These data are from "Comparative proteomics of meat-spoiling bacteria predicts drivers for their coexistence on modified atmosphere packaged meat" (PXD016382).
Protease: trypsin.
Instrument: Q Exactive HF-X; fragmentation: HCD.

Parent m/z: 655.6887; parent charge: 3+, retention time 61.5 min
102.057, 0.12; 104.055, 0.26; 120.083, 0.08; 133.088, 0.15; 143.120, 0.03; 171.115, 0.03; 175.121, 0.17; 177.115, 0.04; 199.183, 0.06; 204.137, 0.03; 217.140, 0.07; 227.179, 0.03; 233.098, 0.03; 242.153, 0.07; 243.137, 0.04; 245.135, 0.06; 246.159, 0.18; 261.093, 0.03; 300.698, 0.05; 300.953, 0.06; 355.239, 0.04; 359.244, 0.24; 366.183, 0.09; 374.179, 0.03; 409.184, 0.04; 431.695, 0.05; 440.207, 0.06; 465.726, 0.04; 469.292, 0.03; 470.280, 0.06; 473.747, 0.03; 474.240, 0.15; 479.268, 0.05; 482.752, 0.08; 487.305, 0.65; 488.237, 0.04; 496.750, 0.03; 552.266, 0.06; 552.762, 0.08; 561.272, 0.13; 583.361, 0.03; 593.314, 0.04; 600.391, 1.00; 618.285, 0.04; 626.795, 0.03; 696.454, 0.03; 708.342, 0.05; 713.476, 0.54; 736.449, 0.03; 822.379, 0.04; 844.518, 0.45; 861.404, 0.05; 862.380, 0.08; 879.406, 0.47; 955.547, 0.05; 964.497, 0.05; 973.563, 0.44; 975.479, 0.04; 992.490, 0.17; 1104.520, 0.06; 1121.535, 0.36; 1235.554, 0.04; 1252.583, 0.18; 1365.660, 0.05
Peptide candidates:
- LDHLNDNGLEMLIQIAR (almost certain)
Modified residues: none; Chemical formula: C84H141N25O27S; Calculated mass: 1964.0149 Da; Mass error: +14.9 ppm; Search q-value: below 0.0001; Neutral mass: 1964.044 Da
Ion assignments: {"y5": 600.391, "y4": 487.305, "y6": 713.476, "b8": 879.406, "y7": 844.518, "y8": 973.563, "b10": 1121.535, "imm(M)": 104.055, "y3": 359.244, "y2": 246.159, "b11": 1252.583, "b9": 992.490, "y1": 175.121, "b10^2": 561.272, "imm(E)": 102.057, "b3": 366.183, "b8-NH3": 862.380, "b10-NH3^2": 552.762, "int(IQ)": 242.153, "int(ML-CO)": 217.140, "y4-NH3": 470.280, "int(LI-CO)": 199.183, "b8^2": 440.207, "b10-NH3": 1104.520, "b10-H2O^2": 552.266, "int(ML)": 245.135, "b12": 1365.660, "a9": 964.497, "b4": 479.268, "y8-H2O": 955.547, "b6": 708.342, "y5^2": 300.698, "b8-NH3^2": 431.695, "b8-H2O": 861.404, "b5": 593.314, "b9-NH3^2": 488.237, "b11-NH3": 1235.554, "b7": 822.379, "int(LIQ)": 355.239, "b11-NH3^2": 618.285, "int(LE)": 243.137, "int(EM)": 261.093, "int(GL)": 171.115, "b9^2": 496.750, "y4-H2O": 469.292, "int(GL-CO)": 143.120, "b11^2": 626.795, "y5-NH3": 583.361, "int(EM-CO)": 233.098, "y6-NH3": 696.454, "int(LI)": 227.179, "int(LEM)": 374.179}